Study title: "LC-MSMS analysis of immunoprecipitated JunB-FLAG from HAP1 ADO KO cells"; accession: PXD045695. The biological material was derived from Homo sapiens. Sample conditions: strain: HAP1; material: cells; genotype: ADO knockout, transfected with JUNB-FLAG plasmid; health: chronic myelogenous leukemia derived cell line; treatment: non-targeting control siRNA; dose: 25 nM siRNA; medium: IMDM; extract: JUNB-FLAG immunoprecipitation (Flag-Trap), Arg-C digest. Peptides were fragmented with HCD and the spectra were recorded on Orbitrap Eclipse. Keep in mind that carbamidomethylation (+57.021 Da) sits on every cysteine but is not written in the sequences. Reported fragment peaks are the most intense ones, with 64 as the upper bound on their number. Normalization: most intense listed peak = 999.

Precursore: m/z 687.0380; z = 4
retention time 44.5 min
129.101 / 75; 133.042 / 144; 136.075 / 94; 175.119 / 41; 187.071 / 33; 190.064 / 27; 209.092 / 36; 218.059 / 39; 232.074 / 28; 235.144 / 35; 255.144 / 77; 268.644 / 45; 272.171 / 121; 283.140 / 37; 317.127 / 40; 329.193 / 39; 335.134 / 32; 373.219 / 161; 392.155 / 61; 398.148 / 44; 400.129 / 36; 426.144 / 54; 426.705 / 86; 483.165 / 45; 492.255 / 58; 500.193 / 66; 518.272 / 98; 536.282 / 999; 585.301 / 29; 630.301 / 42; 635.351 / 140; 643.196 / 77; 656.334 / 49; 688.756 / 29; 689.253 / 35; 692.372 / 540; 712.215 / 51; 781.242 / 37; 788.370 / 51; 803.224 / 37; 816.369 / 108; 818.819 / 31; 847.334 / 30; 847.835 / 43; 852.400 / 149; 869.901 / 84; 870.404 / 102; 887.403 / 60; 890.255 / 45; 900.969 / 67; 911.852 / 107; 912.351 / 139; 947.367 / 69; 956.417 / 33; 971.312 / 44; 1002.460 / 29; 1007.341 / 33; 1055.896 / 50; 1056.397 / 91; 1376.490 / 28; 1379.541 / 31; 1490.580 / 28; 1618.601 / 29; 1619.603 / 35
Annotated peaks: 175.119 -> y1+ +R; 272.171 -> y2+ +P; 373.219 -> y3+ +T; 536.282 -> y4+ +Y; 268.644 -> y4++; 635.351 -> y5+ +V; 692.372 -> y6+ +G; 852.400 -> y7+ +C; 426.705 -> y7++; 869.901 -> y15++; 1007.341 -> b9+; 818.819 -> b14++; 847.334 -> b15++ +G; 911.852 -> b16++ +E; 947.367 -> b17++ +A; 1055.896 -> b19++ +CG; 255.144 -> y2-NH3+; 518.272 -> y4-H2O+; 209.092 -> b2-H2O+; 426.144 -> b4-H2O+; 483.165 -> b5-H2O+; 643.196 -> b6-H2O+; 803.224 -> b7-H2O+; 890.255 -> b8-H2O+; 1376.490 -> b12-H2O+; 688.756 -> b12-H2O++; 1619.603 -> b14-NH3+; 187.071 -> int(EG); 190.064 -> int(GC-CO); 218.059 -> int(GC); 232.074 -> int(CA); 317.127 -> int(CGV); 133.042 -> imm. C(cam); 136.075 -> imm. Y; 689.253 -> b12-H2O++ isotope; 847.835 -> b15++ isotope; 870.404 -> y15++ isotope; 912.351 -> b16++ isotope; 1056.397 -> b19++ isotope
Best hit: EPGCGCCSVCARLEGEACGVYTPR (prob. 90%)
Formula: C108H173N35O39S5
Calculated mass: 2744.1233 Da
Precursor error: -0.2 ppm
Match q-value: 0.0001
From protein: Insulin-like growth factor-binding protein 2 (IGFBP2, P18065)
Location: 81-104
Species: Homo sapiens
Observed mass: 2744.123 Da